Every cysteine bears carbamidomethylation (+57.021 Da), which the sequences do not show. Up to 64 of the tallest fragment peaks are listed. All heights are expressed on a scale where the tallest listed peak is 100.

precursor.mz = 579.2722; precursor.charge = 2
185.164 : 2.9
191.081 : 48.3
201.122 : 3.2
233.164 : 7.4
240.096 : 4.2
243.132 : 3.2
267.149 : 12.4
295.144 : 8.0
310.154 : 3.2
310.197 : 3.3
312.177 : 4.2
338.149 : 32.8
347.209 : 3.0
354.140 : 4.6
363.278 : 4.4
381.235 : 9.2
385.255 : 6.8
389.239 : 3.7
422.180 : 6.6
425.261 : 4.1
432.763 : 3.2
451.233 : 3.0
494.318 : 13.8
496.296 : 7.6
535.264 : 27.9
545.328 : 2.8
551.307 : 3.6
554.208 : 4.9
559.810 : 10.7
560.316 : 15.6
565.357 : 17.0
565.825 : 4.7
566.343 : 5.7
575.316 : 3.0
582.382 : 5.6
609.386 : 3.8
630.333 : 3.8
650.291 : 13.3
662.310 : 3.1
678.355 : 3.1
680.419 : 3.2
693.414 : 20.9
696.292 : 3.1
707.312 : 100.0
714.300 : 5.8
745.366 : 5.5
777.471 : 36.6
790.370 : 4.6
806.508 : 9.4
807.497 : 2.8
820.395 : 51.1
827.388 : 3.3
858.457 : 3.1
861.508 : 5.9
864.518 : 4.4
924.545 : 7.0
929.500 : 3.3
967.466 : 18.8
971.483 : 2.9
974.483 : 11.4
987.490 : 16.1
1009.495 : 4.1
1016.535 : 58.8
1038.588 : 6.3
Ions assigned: y3+ +CSR at 422.180, y4+ +L at 535.264, y5+ +D at 650.291, y6+ +G at 707.312, y7+ +L at 820.395, y8+ +F at 967.466, b1+ +[+43.0058]-F at 191.081, b2+ +F at 338.149, b3+ +L at 451.233, a2+ at 310.154
Peptide call: [+43.0058]-FFLGDLCSR (99%)
Elemental formula: C51H76N14O15S
Theoretical neutral mass: 1156.5335 Da
Error: -3.2 ppm
Protein: Sterol-4-alpha-carboxylate 3-dehydrogenase, decarboxylating (NSDHL, Q15738)
Precursor neutral mass: 1156.530 Da

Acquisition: Sample species: Homo sapiens. The sample: strain: BT-474; material: cultured breast cancer cells; extract: full proteome, hydrophilic strong anion exchange fractionation; fraction: 12. Digest: trypsin. These are HCD spectra.